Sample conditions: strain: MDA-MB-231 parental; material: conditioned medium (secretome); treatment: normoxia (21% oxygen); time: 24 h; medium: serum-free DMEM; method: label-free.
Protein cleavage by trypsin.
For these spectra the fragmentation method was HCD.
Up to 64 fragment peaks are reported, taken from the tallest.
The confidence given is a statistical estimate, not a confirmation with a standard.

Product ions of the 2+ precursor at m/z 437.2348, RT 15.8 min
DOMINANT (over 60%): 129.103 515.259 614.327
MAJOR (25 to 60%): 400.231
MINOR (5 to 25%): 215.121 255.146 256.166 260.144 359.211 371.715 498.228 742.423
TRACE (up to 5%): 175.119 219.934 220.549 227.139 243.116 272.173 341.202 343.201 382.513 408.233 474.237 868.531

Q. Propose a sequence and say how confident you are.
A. MKVN[+0.9840]GAPR (confident)

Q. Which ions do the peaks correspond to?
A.
m/z 614.327: y6
m/z 515.259: y5
m/z 400.231: y4
m/z 260.144: b2
m/z 359.211: b3
m/z 371.715: y7(2+)
m/z 255.146: y2-17
m/z 742.423: y7
m/z 498.228: y5-17
m/z 243.116: b2-17
m/z 341.202: b3-18
m/z 343.201: internal-KVN[+0.9840]
m/z 474.237: b4
m/z 272.173: y2
m/z 175.119: y1

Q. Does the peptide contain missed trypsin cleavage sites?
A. 1 (after K2).

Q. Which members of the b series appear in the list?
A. b2, b3 and b4.

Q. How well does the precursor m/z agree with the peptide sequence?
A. theoretical_mz=437.2342; error=+1.4 ppm.

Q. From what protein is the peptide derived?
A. Insulin-like growth factor-binding protein 4 (IGFBP4, P22692), residues 156 to 163.